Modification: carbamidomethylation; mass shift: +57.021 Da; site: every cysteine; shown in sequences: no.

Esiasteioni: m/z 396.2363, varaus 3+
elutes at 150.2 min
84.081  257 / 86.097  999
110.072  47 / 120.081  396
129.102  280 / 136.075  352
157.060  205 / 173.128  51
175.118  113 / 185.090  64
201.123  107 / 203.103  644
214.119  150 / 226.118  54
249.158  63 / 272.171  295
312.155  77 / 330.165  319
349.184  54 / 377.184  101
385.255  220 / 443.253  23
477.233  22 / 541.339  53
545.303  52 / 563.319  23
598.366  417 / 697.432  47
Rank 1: GGVYIVGGVIPR, probability 99%
PTMs: none
Theoretical neutral mass: 1185.6870 Da
Error: +0.1 ppm
Share of listed intensity explained: 51%
Bonds covered: 8 of 11
Protein: Glucokinase (glk, Q88P42)
Neutral mass: 1185.687 Da
Order taken from the database: G1-V3, G8-V9
Ions assigned: 175.12 is y(1)+ +R, 272.17 is y(2)+ +P, 385.26 is y(3)+ +I, 541.34 is y(5)+ +GV, 598.37 is y(6)+ +G, 697.43 is y(7)+ +V, 214.12 is b(3)+ +GGV, 377.18 is b(4)+ +Y, 349.18 is a(4)+, 86.10 is imm L/I, 136.08 is imm Y

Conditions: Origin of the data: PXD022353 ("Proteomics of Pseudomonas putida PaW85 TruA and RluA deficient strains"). This one is from Pseudomonas putida KT2440. Sample conditions: strain: PaW85 (KT2440 isogenic); material: whole cells; genotype: wild type; medium: M9 glucose + casamino acids; time: mid-log phase. The proteins had been digested by trypsin. Recorded on LTQ Orbitrap XL.